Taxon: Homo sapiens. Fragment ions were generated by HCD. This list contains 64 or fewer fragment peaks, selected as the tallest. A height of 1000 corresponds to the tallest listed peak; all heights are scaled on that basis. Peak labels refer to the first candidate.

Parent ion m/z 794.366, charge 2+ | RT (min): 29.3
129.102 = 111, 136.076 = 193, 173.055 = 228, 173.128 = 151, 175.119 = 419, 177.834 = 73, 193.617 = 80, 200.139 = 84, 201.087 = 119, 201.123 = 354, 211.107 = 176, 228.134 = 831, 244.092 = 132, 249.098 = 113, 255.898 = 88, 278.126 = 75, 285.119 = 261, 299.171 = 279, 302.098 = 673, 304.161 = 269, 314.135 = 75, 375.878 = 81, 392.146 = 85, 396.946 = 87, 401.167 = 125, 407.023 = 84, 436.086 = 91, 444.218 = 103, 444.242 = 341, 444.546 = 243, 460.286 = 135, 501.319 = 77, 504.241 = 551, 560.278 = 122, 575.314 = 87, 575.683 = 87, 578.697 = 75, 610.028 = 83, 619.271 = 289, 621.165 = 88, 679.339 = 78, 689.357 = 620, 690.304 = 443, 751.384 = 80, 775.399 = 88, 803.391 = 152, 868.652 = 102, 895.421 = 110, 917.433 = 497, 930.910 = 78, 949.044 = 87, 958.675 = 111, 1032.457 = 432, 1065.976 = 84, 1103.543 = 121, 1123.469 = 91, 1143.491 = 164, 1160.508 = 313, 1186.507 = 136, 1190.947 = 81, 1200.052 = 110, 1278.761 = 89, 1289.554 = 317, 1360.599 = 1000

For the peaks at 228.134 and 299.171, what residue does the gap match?
Observed 71.037, residue mass 71.037, matched to alanine (A).

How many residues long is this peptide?
Its length is 14 residues.

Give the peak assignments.
ion	m/z
y1	175.119
y2	304.161
y4	504.241
y5	619.271
y6	690.304
y7	803.391
y8	917.433
y9	1032.457
y10	1160.508
y11	1289.554
y12	1360.599
b2	228.134
b3	299.171
y10-NH3	1143.491
b2-NH3	211.107
a2	200.139
internal AE	201.087
internal QD	244.092

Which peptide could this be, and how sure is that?
VQAEQDNLADAEER
Confidence: 99%

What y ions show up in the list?
y1, y2, y4, y5, y6, y7, y8, y9, y10, y11 and y12.

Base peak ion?
The annotation at m/z 1360.599 is y12, which stands for the last 12 residues (AEQDNLADAEER), charge 1+.